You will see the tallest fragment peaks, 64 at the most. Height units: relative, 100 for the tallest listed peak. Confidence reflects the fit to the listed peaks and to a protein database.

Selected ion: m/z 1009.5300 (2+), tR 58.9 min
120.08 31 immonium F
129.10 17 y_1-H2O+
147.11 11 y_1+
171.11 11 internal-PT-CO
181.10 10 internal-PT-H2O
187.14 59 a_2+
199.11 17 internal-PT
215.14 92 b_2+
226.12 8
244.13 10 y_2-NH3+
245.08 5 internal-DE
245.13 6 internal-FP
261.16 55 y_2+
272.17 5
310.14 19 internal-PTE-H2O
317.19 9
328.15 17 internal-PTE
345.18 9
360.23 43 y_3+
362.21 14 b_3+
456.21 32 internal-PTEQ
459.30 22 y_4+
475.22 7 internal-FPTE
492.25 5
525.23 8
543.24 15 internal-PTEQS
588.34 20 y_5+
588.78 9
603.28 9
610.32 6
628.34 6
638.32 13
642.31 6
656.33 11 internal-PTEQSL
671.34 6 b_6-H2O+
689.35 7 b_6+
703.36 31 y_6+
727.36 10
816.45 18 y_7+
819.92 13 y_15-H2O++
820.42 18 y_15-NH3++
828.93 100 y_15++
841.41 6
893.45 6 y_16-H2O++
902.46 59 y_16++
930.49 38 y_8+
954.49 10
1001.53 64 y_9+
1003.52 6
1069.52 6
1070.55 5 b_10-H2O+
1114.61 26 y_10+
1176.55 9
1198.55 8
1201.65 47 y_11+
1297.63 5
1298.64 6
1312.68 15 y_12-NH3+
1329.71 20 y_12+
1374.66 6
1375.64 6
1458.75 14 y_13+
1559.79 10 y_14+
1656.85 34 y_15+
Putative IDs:
- TLFPTEQSLANIDEVVNK [confident]
Modified residues: none | Elemental formula: C89H144N22O31 | Theoretical neutral mass: 2017.0368 Da | Intensity explained: 86% | Protein match: Vacuolar protein sorting-associated protein 53 homolog (VPS53, Q5VIR6) | Protein positions: 50-67 | Taxon: Homo sapiens | Precursor neutral mass: 2017.045 Da

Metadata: The biological source of the sample is Homo sapiens. Precursor fragmentation: HCD.